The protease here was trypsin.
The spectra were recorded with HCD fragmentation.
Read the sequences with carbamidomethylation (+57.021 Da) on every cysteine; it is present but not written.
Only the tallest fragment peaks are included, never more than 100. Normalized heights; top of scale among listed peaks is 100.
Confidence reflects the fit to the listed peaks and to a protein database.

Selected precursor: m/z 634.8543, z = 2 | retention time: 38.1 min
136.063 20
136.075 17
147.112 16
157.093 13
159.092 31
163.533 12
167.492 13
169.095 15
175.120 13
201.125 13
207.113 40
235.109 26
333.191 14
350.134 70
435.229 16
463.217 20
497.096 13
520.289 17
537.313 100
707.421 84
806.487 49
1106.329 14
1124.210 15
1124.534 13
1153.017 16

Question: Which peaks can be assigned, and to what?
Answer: y1+ = 175.120; y5+ = 537.313; y7+ = 707.421; y8+ = 806.487; b2+ = 235.109; b3+ = 350.134; b4+ = 463.217; y5-NH3+ = 520.289; a2+ = 207.113; int(PA) = 169.095

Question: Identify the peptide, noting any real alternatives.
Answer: {"SFDLVGIPPAPR": 0.99}